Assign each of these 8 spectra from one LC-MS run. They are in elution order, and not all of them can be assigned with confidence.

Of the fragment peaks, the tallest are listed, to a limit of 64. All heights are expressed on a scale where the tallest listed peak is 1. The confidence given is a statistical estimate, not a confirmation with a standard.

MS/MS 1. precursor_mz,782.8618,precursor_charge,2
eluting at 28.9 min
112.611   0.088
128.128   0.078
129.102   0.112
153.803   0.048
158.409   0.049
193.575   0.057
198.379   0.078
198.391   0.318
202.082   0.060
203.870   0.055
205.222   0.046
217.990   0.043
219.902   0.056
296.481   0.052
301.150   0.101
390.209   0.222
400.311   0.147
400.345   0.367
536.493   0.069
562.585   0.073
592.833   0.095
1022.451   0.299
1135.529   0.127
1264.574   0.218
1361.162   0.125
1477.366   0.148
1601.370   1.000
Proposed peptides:
1. NSVELGNSASTN(+0.98)GGTR: 85%
2. NSVELGN(+0.98)SASTNGGTR: 5%
Positional isomers that this scan does not fully resolve.
Share of listed intensity explained: 25%
Cleavages seen: 5 of 15
Source protein: Ras-related protein Rab-14 (C4PY91)
Order not fixed by the main ion series: N1-S2, G6-N12, G13-R16
Fragment assignments (top candidate): 390.21 [y4] | 1022.45 [y11] | 1135.53 [y12] | 1264.57 [y13] | 202.08 [b2] | 301.15 [b3]

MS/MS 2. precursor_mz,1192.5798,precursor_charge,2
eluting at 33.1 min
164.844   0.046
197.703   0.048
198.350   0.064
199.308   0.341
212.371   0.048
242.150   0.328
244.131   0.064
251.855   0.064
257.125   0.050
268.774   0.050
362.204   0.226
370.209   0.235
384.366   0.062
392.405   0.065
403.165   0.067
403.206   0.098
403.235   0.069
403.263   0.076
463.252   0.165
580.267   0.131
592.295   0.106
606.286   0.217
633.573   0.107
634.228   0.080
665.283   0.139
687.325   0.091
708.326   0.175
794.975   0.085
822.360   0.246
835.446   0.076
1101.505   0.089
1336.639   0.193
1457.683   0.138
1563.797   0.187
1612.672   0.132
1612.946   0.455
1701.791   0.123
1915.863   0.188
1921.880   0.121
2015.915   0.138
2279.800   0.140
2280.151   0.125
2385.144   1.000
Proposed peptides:
1. IQQVDTDKETAQTQLAETNTK with a sodium ion in place of a proton (+21.982 Da) (unlocalised): 40%
2. another sequence or form: 60%
Fragment assignments: 362.20 [y3] | 463.25 [y4] | 592.30 [y5] | 242.15 [b2] | 370.21 [b3] | 606.29 [b5] | 822.36 [b7]

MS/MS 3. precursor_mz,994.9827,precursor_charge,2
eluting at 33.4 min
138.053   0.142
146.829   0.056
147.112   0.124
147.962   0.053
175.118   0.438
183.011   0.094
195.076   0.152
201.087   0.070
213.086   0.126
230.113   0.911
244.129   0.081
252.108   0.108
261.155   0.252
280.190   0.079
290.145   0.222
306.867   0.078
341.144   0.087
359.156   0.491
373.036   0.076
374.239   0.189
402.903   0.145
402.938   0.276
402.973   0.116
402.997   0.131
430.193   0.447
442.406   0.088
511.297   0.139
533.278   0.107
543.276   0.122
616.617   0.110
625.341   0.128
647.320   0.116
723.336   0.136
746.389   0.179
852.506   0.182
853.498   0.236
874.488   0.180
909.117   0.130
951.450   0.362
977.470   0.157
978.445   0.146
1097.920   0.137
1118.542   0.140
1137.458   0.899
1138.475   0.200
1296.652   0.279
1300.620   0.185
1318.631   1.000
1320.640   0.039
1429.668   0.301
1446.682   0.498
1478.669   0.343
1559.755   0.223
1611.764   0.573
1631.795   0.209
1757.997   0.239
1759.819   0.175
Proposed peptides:
1. TQEALQAEEDKVNHLNK + a sodium ion in place of a proton (+21.982 Da) (site open): 90%
Fragment assignments: 147.11 [y1] | 261.16 [y2] | 374.24 [y3] | 511.30 [y4] | 625.34 [y5] | 852.51 [y7] | 1118.54 [y9] | 1318.63 [y11] | 1446.68 [y12] | 230.11 [b2] | 359.16 [b3] | 430.19 [b4] | 543.28 [b5] | 1137.46 [b10] | 1478.67 [b13] | 244.13 [y2-NH3] | 1300.62 [y11-H2O] | 1429.67 [y12-NH3] | 213.09 [b2-NH3] | 341.14 [b3-H2O] | 201.09 [int(EA)] | 252.11 [int(NH)]

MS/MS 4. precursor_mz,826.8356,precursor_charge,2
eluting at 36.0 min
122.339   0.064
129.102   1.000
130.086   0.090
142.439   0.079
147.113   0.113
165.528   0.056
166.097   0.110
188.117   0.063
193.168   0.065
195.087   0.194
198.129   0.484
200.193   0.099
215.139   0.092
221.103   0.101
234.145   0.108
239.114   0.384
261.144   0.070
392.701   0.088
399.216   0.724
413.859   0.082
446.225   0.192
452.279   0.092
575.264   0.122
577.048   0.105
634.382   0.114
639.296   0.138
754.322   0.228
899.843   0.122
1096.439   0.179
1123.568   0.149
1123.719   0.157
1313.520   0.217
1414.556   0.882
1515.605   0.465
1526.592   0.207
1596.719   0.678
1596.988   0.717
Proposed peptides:
1. HTTGC(+57.02)YQSDFPN(-17.03)DK: 20%
2. HTTGC(+57.02)YQ(-17.03)SDFPNDK: 15%
3. another sequence or form: 65%
Positional isomers that this scan does not fully resolve.
Fragment assignments (top candidate): 147.11 [y1] | 1313.52 [y11] | 1414.56 [y12] | 1515.61 [y13] | 239.11 [b2] | 129.10 [y1-H2O] | 130.09 [y1-NH3] | 221.10 [b2-H2O]

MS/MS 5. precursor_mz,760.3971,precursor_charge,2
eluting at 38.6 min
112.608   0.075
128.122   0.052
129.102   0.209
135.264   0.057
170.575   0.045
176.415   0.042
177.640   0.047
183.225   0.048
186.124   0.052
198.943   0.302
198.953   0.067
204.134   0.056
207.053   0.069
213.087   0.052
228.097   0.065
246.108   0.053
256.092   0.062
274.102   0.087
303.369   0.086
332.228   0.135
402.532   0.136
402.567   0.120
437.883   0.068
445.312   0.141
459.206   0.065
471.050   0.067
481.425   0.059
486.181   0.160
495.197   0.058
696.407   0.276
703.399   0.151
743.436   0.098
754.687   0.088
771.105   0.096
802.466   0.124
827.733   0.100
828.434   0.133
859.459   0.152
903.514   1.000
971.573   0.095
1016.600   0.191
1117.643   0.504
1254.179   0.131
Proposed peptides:
1. DGTETITVEELK(+57.02)K: 40%
2. DGTETITVEELKK(+57.02): 35%
3. another sequence or form: 25%
Positional isomers that this scan does not fully resolve.
Fragment assignments (top candidate): 332.23 [y2] | 445.31 [y3] | 703.40 [y5] | 802.47 [y6] | 903.51 [y7] | 1016.60 [y8] | 1117.64 [y9] | 274.10 [b3] | 129.10 [y1-H2O] | 256.09 [b3-H2O] | 486.18 [b5-H2O] | 246.11 [a3] | 459.21 [int(TVEE)]

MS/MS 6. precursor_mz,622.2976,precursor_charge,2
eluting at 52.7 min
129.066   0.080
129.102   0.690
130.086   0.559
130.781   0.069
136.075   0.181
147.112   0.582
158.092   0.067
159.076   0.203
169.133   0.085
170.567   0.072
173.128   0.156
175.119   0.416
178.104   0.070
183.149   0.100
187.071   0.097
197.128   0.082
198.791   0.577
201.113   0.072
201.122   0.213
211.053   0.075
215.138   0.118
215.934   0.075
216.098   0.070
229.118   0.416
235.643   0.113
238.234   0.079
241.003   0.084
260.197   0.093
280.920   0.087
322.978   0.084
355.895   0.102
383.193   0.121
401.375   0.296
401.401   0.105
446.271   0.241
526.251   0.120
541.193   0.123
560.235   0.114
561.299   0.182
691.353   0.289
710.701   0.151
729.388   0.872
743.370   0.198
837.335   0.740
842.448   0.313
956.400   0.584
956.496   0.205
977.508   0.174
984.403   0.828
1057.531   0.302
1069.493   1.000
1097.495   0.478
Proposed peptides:
1. DATNVENAFLK with a sodium ion in place of a proton (+21.982 Da) (unlocalised): 90%
Source protein: Putative rab15, 13, 10, 1, 35, 5, and (A0A3Q0KV72)
Fragment assignments: 147.11 [y1] | 260.20 [y2] | 743.37 [y6] | 842.45 [y7] | 1057.53 [y9] | 187.07 [b2] | 837.34 [b8] | 984.40 [b9] | 1097.50 [b10] | 129.10 [y1-H2O] | 130.09 [y1-NH3] | 159.08 [a2] | 1069.49 [a10]

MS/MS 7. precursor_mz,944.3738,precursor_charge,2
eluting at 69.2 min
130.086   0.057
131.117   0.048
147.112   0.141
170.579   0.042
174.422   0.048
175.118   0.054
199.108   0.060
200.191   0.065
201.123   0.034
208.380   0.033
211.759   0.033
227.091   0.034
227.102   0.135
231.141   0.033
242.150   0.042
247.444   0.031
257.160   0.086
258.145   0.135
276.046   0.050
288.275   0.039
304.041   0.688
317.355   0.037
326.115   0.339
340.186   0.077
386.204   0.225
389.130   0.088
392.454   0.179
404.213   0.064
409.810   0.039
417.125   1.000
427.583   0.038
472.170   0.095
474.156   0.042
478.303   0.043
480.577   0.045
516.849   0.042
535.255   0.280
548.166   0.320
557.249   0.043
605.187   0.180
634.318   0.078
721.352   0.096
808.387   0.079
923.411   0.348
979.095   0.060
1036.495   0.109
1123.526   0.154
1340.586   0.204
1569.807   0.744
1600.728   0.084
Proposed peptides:
1. C(+39.99)C(+57.02)LMGC(+57.02)SIDSSVMEQK: 90%
Share of listed intensity explained: 63%
Cleavages seen: 13 of 15
Order not fixed by the main ion series: C1-C2, E14-Q15
Fragment assignments: 147.11 [y1] | 404.21 [y3] | 535.26 [y4] | 634.32 [y5] | 721.35 [y6] | 808.39 [y7] | 923.41 [y8] | 1036.50 [y9] | 1123.53 [y10] | 1340.59 [y12] | 304.04 [b2] | 417.13 [b3] | 548.17 [b4] | 605.19 [b5] | 130.09 [y1-NH3] | 257.16 [y2-H2O] | 258.15 [y2-NH3] | 386.20 [y3-H2O] | 276.05 [a2] | 389.13 [a3] | 201.12 [int(SI)]

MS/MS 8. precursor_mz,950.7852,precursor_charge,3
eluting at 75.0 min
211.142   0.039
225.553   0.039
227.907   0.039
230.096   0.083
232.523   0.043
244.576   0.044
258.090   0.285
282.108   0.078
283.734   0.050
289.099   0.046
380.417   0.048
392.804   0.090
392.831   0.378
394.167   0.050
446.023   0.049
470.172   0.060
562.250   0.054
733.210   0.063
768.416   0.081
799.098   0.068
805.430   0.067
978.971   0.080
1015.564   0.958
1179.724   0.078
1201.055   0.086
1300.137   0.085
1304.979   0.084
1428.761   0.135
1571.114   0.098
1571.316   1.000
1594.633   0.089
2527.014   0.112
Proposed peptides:
1. FTLSSDDQDGVPC(+57.02)PDSIPLTVDEITK with an M+1 precursor: 60%
2. another sequence or form: 40%
Fragment assignments: 805.43 [y7] | 1015.56 [y9] | 1201.06 [y22++] | 470.17 [int(PC(+57.02)PD)]

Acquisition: This sample is of Schistosoma mansoni origin. Sample conditions: material: esophageal fragment of adult worm; time: adult, 45 days after mouse infection. The enzyme used for digestion was trypsin. Instrument for these spectra: Q Exactive HF.